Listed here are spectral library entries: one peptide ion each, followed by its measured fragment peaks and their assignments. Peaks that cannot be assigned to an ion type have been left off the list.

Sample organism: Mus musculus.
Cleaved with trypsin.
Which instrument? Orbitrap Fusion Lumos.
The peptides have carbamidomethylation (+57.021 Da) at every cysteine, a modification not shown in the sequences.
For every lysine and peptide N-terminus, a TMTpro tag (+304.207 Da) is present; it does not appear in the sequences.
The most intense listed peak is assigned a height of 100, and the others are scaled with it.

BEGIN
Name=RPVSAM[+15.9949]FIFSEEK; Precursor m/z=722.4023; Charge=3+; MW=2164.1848
Product m/z    Rel. Int.      assignment
120.08         70             imm(F)
305.21         52             cleaved tag
451.32         100            y1
580.36         50             y2
709.40         28             y3
787.51         20             a5
796.43         43             y4
815.50         22             b5
898.54         42             b6-CH4SO
943.50         42             y5
962.54         53             b6
1045.61        80             b7-CH4SO
1081.61        67             a7
1109.61        38             b7
1194.69        25             a8
1222.69        24             b8
END
Reliability: 99%

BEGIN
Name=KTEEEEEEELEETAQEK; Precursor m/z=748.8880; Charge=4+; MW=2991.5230
Product m/z    Rel. Int.      assignment
241.08         14             int. EE-H2O
259.09         6              int. EE
305.21         13             cleaved tag
345.71         6              y3-H2O++
451.32         53             y1
548.83         5              b4++
580.36         14             y2
613.35         14             b5++
677.87         29             b6++
691.39         8              y3-NH3
708.42         14             y3
779.45         6              y4
1483.77        40             b7
1612.82        56             b8
1741.86        100            b9
END
Reliability: 99%